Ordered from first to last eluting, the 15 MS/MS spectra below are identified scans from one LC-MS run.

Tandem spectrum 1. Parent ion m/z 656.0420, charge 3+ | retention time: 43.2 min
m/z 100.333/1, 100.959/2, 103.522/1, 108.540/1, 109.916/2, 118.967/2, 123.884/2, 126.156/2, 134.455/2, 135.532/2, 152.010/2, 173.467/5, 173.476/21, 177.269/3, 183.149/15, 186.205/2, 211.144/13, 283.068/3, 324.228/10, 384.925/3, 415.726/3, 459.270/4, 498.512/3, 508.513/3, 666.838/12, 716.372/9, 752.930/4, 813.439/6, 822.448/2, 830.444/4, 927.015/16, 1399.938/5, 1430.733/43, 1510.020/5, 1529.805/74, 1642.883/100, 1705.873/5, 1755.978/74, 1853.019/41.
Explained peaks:
a2+ 183.15
b2+ 211.14
b3+ 324.23
y6++ 415.73
y14-NH3++ 813.44
y6+ 830.44
y16++ 927.02
y12+ 1430.73
y13+ 1529.81
y14+ 1642.88
y15+ 1755.98
y16+ 1853.02
Possible identities: {"IPLLVVGNKSDLEERRQ": "very likely, 90%"}
Mass error: +1.8 ppm
Matched intensity: 79%

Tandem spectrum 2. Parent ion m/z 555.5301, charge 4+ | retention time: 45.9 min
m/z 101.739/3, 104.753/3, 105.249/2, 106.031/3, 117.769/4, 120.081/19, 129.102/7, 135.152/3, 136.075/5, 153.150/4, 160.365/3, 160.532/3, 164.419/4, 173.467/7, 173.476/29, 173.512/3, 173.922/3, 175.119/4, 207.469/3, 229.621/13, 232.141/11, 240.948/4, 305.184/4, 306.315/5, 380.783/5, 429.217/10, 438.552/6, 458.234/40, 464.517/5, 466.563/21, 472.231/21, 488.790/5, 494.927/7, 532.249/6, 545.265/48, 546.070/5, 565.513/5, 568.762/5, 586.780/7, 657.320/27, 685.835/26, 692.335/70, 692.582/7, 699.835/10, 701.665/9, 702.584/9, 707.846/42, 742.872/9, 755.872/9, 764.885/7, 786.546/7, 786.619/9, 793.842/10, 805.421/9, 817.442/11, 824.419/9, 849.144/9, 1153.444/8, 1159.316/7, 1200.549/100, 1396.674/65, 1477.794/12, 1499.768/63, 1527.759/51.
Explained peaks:
imm F 120.08
y1+ 175.12
y4++ 229.62
y2+ 232.14
b12+++ 438.55
y4+ 458.23
b13+++ 472.23
b10++ 532.25
y5+ 545.27
b12++ 657.32
y6+ 692.34
b13++ 707.85
b14-NH3++ 755.87
y7+ 805.42
b11+ 1200.55
b13-H2O+ 1396.67
a14+ 1499.77
b14+ 1527.76
Possible identities: {"(+42.01)-SRGSSAGFDRHITIFSPEGR": "very likely, 90%"}
Mass error: +1.5 ppm
Matched intensity: 64%

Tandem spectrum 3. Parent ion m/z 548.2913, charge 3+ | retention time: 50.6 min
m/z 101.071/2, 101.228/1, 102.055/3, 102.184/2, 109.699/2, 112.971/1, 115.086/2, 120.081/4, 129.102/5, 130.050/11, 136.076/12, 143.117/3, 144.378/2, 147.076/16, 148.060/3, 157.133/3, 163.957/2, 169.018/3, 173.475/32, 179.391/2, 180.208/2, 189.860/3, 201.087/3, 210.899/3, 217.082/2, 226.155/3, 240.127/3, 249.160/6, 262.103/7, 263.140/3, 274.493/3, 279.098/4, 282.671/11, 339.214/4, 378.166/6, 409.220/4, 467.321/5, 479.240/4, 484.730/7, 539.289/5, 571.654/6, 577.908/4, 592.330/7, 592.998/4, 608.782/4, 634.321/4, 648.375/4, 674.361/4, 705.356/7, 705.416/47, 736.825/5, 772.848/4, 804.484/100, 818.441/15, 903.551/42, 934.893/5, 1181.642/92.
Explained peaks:
imm Q 101.07
y1-NH3+ 130.05
imm Y 136.08
y1+ 147.08
TD internal 217.08
b5++ 240.13
y2+ 262.10
VY internal 263.14
YD internal 279.10
VYD internal 378.17
b6+ 592.33
b7+ 705.42
b8+ 804.48
b9+ 903.55
b11+ 1181.64
Possible identities: {"RGAHGIIVVYDVTDQ": "near certain, 99%"}
Mass error: +2.8 ppm
Matched intensity: 64%

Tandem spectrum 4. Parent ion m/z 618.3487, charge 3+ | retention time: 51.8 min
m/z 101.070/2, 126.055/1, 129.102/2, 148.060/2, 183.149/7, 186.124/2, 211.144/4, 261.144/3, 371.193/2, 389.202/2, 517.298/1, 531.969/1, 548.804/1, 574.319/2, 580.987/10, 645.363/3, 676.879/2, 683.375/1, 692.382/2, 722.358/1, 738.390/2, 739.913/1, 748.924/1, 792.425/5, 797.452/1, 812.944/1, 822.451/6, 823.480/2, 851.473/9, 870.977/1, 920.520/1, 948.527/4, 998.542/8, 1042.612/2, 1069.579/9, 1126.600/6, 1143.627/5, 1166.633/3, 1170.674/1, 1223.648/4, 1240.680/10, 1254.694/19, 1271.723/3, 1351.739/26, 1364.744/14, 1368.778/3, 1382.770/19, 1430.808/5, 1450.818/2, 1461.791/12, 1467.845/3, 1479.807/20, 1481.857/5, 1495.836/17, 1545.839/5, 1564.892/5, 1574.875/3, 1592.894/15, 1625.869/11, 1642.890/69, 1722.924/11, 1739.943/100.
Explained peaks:
imm Q 101.07
y1+ 148.06
a2+ 183.15
GK internal 186.12
b2+ 211.14
y2+ 261.14
y3-H2O+ 371.19
y3+ 389.20
y4+ 517.30
y5+ 574.32
y6+ 645.36
PPDQQR internal 722.36
PDQQRL internal 738.39
y7+ 792.43
y14-H2O++ 812.94
b8+ 948.53
y12+ 1430.81
y13+ 1545.84
a14+ 1564.89
b14-H2O+ 1574.88
b14+ 1592.89
y14-NH3+ 1625.87
y14+ 1642.89
y15-NH3+ 1722.92
y15+ 1739.94
Possible identities: {"IPPDQQRLIFAGKQLE": "near certain, 99%"}
Mass error: +1.9 ppm
Matched intensity: 53%

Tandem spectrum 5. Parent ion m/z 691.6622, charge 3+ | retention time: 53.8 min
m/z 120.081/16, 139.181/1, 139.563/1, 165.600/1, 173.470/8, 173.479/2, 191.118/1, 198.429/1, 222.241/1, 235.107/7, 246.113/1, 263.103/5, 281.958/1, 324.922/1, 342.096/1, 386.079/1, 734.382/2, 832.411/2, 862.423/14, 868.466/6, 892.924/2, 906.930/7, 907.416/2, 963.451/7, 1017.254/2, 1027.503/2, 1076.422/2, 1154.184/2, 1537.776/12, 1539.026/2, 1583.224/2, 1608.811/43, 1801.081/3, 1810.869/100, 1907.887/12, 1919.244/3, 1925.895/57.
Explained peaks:
imm F 120.08
a2+ 235.11
b2+ 263.10
y15++ 862.42
y7+ 868.47
b17++ 963.45
y13+ 1537.78
y14+ 1608.81
y16+ 1810.87
b17-H2O+ 1907.89
Possible identities: {"FDSDAASPREEPRAPWIE": "very likely, 90%"}
Mass error: +2.3 ppm
Matched intensity: 67%

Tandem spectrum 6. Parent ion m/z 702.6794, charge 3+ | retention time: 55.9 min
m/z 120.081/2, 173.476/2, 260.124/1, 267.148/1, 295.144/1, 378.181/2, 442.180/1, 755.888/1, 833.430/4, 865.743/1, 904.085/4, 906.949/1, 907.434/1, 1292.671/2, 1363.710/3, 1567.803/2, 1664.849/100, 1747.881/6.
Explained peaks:
imm F 120.08
a2+ 267.15
b2+ 295.14
b3-CH4SO+ 378.18
b3+ 442.18
y13++ 755.89
y11+ 1292.67
y12+ 1363.71
y14+ 1567.80
y15+ 1664.85
y16-CH4SO+ 1747.88
Possible identities: {"FFM(+15.99)PGFAPLTSRGSQQYR": "very likely, 90%"}
Mass error: +0.5 ppm
Matched intensity: 88%

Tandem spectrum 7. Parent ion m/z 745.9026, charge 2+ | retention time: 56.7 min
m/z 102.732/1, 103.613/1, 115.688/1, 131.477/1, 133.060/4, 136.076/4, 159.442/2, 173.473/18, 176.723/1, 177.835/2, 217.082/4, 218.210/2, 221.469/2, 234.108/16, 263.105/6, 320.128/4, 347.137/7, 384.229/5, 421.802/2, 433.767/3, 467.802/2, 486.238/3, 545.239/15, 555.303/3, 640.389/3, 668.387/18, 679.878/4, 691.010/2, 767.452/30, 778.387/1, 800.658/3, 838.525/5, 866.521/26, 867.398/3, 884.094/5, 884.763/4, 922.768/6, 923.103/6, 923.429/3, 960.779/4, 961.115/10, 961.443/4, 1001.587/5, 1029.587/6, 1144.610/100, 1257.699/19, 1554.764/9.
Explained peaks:
y1+ 133.06
imm Y 136.08
y2-NH3+ 217.08
y2+ 234.11
b8++ 384.23
b9++ 433.77
b6+ 555.30
a7+ 640.39
b7+ 668.39
b13++ 679.88
b8+ 767.45
a9+ 838.53
b9+ 866.52
a10+ 1001.59
b10+ 1029.59
b11+ 1144.61
b12+ 1257.70
Possible identities: {"RGAQAAIVVYDITN": "near certain, 99%"}
Mass error: +1.2 ppm
Matched intensity: 66%

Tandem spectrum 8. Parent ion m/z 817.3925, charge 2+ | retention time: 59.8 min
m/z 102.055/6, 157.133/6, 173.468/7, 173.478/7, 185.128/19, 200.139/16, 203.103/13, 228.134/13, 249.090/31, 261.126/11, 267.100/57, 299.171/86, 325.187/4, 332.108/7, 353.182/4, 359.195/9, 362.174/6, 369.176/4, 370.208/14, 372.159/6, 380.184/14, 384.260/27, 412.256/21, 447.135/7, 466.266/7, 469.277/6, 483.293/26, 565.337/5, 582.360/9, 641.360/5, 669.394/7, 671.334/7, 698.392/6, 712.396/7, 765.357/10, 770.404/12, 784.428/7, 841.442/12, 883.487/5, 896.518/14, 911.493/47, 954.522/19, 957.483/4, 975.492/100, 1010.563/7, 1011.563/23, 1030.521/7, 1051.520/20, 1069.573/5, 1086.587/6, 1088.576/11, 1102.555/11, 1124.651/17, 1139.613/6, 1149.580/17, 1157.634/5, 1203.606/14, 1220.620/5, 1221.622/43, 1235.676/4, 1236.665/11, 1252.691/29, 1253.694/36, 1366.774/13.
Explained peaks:
imm E 102.06
y6+ 765.36
y8-CH4SO+ 911.49
y8-H2O+ 957.48
y8+ 975.49
y9+ 1088.58
y10-CH4SO+ 1139.61
y10+ 1203.61
Possible identities: {"VDSEDLPLNISREM(+15.99)": "very likely, 90%"}
Mass error: +2.4 ppm
Matched intensity: 20%
Probable second peptide in the scan: LANIAVDKANLEIM(+15.99)T (2+), giving b2+ 185.13, y2+ 267.10, b3+ 299.17, y3+ 380.18, b4+ 412.26, b5+ 483.29, b6+ 582.36, b9+ 896.52, b10+ 1010.56, y10+ 1149.58, y11+ 1220.62, b12+ 1252.69

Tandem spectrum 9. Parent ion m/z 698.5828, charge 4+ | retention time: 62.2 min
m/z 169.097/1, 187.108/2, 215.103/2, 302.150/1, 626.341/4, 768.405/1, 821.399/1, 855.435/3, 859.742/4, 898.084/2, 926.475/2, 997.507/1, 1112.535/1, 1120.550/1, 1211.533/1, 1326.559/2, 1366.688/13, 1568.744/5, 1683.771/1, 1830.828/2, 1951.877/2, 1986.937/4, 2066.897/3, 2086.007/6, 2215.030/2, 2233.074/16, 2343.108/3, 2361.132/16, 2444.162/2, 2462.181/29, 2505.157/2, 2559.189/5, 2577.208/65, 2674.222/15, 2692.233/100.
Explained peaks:
AP internal 169.10
a2+ 187.11
b2+ 215.10
y2+ 302.15
y5+ 626.34
y21+++ 821.40
y22+++ 859.74
y23+++ 898.08
y9-NH3+ 1120.55
y12+ 1366.69
y14+ 1568.74
y15+ 1683.77
y16+ 1830.83
y17+ 1986.94
y18+ 2086.01
y19+ 2233.07
y20-H2O+ 2343.11
y20+ 2361.13
y21-H2O+ 2444.16
y21+ 2462.18
y22-H2O+ 2559.19
y22+ 2577.21
y23-H2O+ 2674.22
y23+ 2692.23
Possible identities: {"VDDTQFVRFDSDAASPREEPRAPW": "near certain, 99%"}
Mass error: +0.8 ppm
Matched intensity: 94%

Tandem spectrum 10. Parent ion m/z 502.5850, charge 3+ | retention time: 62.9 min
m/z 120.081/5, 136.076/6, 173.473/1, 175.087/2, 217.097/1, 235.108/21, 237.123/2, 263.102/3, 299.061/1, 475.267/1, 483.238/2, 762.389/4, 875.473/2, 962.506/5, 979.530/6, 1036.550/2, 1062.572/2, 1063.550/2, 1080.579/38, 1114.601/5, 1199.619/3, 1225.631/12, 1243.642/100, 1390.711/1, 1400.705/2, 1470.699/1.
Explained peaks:
imm F 120.08
imm Y 136.08
a2+ 235.11
b2+ 263.10
y6-NH3+ 762.39
y7-NH3+ 875.47
y8-NH3+ 962.51
y8+ 979.53
y9-H2O+ 1062.57
y9-NH3+ 1063.55
y9+ 1080.58
y10-H2O+ 1225.63
y10+ 1243.64
y11+ 1390.71
Possible identities: {"DFYTSITRARFE": "very likely, 90%"}
Mass error: +1.4 ppm
Matched intensity: 90%

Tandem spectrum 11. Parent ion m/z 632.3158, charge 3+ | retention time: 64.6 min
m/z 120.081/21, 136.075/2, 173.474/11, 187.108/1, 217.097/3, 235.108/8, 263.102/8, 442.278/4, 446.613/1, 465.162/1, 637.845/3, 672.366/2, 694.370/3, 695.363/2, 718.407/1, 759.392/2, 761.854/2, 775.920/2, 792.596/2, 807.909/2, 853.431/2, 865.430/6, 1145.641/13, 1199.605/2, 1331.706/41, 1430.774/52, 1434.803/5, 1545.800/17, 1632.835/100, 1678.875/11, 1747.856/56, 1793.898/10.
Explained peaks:
imm F 120.08
a2+ 235.11
b2+ 263.10
y4+ 442.28
b4+ 465.16
y11++ 637.85
y6+ 672.37
y15-H2O++ 807.91
y16-H2O++ 865.43
y10+ 1145.64
y12+ 1331.71
y13+ 1430.77
y14+ 1545.80
y15+ 1632.84
y16+ 1747.86
Possible identities: {"FDSDVGEFRAVTELGRP": "near certain, 99%"}
Mass error: +1.8 ppm
Matched intensity: 85%

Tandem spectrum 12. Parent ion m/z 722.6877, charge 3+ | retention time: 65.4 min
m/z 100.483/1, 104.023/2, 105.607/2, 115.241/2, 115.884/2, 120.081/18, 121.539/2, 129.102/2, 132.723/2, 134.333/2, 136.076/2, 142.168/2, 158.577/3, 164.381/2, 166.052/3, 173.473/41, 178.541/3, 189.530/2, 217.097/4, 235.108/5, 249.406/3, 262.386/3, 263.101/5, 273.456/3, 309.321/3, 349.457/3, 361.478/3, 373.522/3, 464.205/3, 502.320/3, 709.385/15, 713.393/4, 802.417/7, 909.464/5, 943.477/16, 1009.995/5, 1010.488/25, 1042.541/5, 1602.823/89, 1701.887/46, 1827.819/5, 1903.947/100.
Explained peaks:
imm F 120.08
a2+ 235.11
b2+ 263.10
y7+ 713.39
y9+ 943.48
b19++ 1010.00
y10+ 1042.54
y15+ 1602.82
y16+ 1701.89
y18+ 1903.95
Possible identities: {"FDSDVGEFRAVTELGRPAAE": "very likely, 90%"}
Mass error: +1.1 ppm
Matched intensity: 65%

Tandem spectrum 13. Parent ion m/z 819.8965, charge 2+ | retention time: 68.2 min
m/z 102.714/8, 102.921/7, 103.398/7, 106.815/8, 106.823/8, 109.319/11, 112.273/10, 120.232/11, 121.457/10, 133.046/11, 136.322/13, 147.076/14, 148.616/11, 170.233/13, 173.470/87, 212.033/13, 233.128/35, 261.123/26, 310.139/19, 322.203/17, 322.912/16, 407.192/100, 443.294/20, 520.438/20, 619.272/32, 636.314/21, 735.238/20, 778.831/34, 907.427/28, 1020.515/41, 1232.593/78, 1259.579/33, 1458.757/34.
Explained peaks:
y1+ 147.08
y2+ 310.14
y3+ 407.19
y5+ 619.27
b9+ 907.43
b10+ 1020.52
b12+ 1232.59
Possible identities: {"AALEKGCSFLPDPYQ": "very likely, 90%"}
Mass error: +1.5 ppm
Matched intensity: 38%

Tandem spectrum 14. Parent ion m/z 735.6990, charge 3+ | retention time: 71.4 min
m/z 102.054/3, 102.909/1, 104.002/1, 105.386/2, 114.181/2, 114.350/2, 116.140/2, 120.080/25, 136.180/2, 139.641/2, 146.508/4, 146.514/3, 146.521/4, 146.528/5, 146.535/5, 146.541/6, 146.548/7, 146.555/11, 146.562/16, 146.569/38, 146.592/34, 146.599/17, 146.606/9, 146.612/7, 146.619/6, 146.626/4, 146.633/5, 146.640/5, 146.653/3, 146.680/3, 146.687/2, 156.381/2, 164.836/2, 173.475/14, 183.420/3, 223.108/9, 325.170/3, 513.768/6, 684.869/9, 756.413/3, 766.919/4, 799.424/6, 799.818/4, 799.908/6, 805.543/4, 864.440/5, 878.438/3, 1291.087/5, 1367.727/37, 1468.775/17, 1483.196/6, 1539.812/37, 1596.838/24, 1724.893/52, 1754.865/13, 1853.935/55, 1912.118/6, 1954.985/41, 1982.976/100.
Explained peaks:
imm E 102.05
imm F 120.08
y2+ 223.11
b9++ 513.77
b12+ 1367.73
b13+ 1468.78
b14+ 1539.81
b15+ 1596.84
b16+ 1724.89
b17+ 1853.94
a18+ 1954.99
b18+ 1982.98
Possible identities: {"IDDRAARLDILDTAGQEEFG": "very likely, 90%"}
Mass error: +1.9 ppm
Matched intensity: 57%

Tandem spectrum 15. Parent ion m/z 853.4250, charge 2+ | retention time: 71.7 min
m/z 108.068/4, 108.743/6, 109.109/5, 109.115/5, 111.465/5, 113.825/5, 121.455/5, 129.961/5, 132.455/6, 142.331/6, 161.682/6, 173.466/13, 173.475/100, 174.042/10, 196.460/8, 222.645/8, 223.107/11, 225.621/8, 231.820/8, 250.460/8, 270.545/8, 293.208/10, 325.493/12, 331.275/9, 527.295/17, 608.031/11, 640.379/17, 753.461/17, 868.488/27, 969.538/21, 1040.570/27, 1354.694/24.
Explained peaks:
y2+ 223.11
b5+ 527.30
b6+ 640.38
b7+ 753.46
b8+ 868.49
b9+ 969.54
b10+ 1040.57
b13+ 1354.69
Possible identities: {"AARLDILDTAGQEEFG": "near certain, 99%"}
Mass error: +2.1 ppm
Matched intensity: 37%

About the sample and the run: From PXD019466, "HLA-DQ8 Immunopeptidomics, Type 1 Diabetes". Sampled organism(s): Homo sapiens. Sample conditions: material: B lymphoblastoid cells (EBV-transformed), HLA-DQ8 immunopurified peptides; extract: anti-HLA-DQ immunoaffinity, acid elution. Measurement was carried out with no protease digestion. Note that the instrument was Orbitrap Fusion.